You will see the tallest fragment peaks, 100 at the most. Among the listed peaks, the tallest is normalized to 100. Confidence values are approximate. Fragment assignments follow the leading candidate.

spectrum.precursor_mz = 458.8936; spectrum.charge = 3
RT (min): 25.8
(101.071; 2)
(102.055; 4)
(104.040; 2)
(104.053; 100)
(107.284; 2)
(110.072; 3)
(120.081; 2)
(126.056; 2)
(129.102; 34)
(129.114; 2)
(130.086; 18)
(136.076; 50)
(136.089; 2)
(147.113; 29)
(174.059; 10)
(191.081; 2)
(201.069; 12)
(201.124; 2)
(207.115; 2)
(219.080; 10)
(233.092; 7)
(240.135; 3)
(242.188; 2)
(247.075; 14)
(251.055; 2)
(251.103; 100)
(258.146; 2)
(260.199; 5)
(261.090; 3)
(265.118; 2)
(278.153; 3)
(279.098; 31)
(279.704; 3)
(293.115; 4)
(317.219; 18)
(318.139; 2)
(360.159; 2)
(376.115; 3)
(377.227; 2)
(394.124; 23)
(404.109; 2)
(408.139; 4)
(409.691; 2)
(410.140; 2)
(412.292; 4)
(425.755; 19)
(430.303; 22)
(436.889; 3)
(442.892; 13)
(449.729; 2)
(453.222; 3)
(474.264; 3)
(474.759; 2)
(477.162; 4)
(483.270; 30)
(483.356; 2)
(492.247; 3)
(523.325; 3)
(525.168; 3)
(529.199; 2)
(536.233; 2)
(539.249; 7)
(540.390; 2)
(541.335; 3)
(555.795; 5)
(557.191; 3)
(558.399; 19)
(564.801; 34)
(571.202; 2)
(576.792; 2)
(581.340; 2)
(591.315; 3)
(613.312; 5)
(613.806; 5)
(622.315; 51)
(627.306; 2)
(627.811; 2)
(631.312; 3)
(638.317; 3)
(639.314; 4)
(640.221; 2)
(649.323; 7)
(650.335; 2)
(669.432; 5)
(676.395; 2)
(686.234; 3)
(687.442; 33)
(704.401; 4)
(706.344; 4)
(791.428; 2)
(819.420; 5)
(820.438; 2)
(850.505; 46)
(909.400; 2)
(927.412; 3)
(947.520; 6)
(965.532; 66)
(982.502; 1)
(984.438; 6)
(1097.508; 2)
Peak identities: 147.11 (y_1), 260.20 (y_2), 317.22 (y_3), 430.30 (y_4), 558.40 (y_5), 279.70 (y_5++), 687.44 (y_6), 850.51 (y_7), 425.76 (y_7++), 965.53 (y_8), 483.27 (y_8++), 564.80 (y_9++), 622.32 (y_10++), 247.08 (b_2), 410.14 (b_3), 525.17 (b_4), 129.10 (y_1-H2O), 130.09 (y_1-NH3), 242.19 (y_2-H2O), 412.29 (y_4-H2O), 669.43 (y_6-H2O), 947.52 (y_8-H2O), 474.26 (y_8-H2O++), 474.76 (y_8-NH3++), 555.80 (y_9-H2O++), 613.31 (y_10-H2O++), 613.81 (y_10-NH3++), 219.08 (a_2), 453.22 (prec-NH3+++), 240.14 (int. EK-H2O), 251.10 (int. DY-CO), 258.15 (int. EK), 265.12 (int. YE-CO), 279.10 (int. DY), 293.12 (int. YE), 394.12 (int. DYD), 408.14 (int. DYE), 536.23 (int. DYEK), 557.19 (int. DYDY), 571.20 (int. YDYE), 102.06 (imm. E), 104.05 (imm. M), 136.08 (imm. Y)
Best match: MDYDYEKLGLK 99%
Modified residues: none; Chemical formula: C62H95N13O20S; Mass error: +3.8 ppm; Matched intensity: 82%; Bonds covered: 10 of 10; From protein: Glutamyl-tRNA(Gln) amidotransferase subunit E (gatE, Q6LXT2); Species: Methanococcus maripaludis; Measured neutral mass: 1373.659 Da

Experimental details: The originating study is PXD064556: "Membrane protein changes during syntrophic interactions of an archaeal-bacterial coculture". Species listed for the study: Nitratidesulfovibrio vulgaris str. Hildenborough and Methanococcus maripaludis S2. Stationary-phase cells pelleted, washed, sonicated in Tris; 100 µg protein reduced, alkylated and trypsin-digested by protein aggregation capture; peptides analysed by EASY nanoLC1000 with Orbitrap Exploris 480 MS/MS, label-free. Conditions of this sample: treatment: monoculture; material: whole cells; medium: CCMA medium, anaerobic, 37 °C; time: stationary phase. Enzyme used for proteolysis: trypsin. Instrument used: Orbitrap Exploris 480. Fragmentation used: HCD.